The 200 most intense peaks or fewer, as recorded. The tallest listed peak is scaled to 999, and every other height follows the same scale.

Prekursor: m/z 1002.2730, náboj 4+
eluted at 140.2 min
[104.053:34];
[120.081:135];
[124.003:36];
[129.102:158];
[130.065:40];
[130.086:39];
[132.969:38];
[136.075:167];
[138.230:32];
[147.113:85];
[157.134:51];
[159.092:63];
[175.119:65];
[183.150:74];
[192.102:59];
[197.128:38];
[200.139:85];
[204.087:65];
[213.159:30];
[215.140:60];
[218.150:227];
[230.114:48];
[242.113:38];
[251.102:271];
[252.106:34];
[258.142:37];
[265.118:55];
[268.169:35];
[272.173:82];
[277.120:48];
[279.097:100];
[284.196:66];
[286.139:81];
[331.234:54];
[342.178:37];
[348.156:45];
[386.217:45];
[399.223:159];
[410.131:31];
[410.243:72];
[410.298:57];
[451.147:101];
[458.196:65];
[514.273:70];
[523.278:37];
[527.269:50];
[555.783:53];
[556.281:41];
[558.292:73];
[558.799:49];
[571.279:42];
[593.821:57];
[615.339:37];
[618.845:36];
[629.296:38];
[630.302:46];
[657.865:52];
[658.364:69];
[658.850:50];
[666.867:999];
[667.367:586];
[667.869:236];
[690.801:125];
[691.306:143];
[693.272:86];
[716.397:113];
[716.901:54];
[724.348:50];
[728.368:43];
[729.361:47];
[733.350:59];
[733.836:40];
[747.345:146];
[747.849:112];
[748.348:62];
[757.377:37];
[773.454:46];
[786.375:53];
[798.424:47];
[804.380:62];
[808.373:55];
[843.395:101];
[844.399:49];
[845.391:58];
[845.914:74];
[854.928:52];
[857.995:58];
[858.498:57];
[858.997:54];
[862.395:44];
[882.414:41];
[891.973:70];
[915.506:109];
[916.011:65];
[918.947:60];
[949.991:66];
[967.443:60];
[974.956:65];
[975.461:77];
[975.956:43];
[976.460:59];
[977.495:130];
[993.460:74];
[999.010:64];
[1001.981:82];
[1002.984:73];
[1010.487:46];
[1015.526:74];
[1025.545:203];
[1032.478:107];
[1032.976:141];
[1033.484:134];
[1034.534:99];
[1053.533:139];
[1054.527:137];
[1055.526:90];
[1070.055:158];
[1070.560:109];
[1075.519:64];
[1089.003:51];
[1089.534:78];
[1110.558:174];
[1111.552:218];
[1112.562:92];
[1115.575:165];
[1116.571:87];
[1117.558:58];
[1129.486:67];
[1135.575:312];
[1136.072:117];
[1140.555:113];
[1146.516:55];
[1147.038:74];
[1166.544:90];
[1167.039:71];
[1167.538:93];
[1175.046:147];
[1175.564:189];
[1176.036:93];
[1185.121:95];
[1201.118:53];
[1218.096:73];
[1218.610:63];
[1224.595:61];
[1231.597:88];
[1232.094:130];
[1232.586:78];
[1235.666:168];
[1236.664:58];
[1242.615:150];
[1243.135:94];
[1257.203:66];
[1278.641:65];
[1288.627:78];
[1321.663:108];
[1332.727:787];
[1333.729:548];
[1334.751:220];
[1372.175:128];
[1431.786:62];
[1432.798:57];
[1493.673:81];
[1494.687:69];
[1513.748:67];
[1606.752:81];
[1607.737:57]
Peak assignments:
129.102  y1-H2O
130.086  y1-NH3
136.075  immonium Y
147.113  y1
159.092  immonium W
197.128  internal VP
200.139  y2-H2O
213.159  internal IV
215.140  internal IT
218.150  y2
230.114  internal TQ
251.102  a2
252.106  a2 iso1
279.097  b2
284.196  internal GII
286.139  internal IDG
342.178  internal NNI
399.223  internal IDGI
451.147  b4
458.196  internal TQNN
657.865  y12-H2O^2
658.364  y12-NH3^2
666.867  y12^2
667.367  y12^2 iso1
667.869  y12^2 iso2
690.801  b11^2
691.306  b11^2 iso1
693.272  b6
716.397  y13^2
716.901  y13^2 iso1
747.345  b12^2
747.849  b12^2 iso1
748.348  b12^2 iso2
845.391  b14-H2O^2
857.995  y16^2
858.498  y16^2 iso1
858.997  y16^2 iso2
915.506  y17^2
916.011  y17^2 iso1
1025.545  y9
1032.478  b17^2
1032.976  b17^2 iso1
1033.484  b17^2 iso2
1089.003  b18^2
1129.486  b9
1146.516  b19^2
1166.544  b20-NH3^2
1167.039  b20-NH3^2 iso1
1167.538  b20-NH3^2 iso2
1175.046  b20^2
1231.597  b21^2
1232.094  b21^2 iso1
1232.586  b21^2 iso2
1235.666  y11
1236.664  y11 iso1
1257.203  y23^2
1332.727  y12
1333.729  y12 iso1
1431.786  y13
1432.798  y13 iso1
1493.673  b12
1494.687  b12 iso1
1606.752  b13
Leading candidate: DYGDVE(+14.02)WLHHNIITQNNIDGIIVPPLPNRPEVDAK - leaning, 75% or DYGD(+14.02)VEWLHHNIITQNNIDGIIVPPLPNRPEVDAK - doubtful, 10%
From protein: PX domain-containing protein (DPMN_107705, A0A9D4K781)
Precursor neutral mass: 4005.063 Da

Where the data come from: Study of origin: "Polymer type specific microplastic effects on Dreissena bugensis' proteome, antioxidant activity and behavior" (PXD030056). The analysed material came from Dreissena rostriformis bugensis. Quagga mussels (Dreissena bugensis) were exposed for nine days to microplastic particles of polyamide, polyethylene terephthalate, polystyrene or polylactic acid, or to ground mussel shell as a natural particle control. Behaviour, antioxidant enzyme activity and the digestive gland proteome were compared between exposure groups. The sample: material: digestive gland. Proteolysis was carried out with trypsin. Analysis was carried out on Q Exactive HF-X.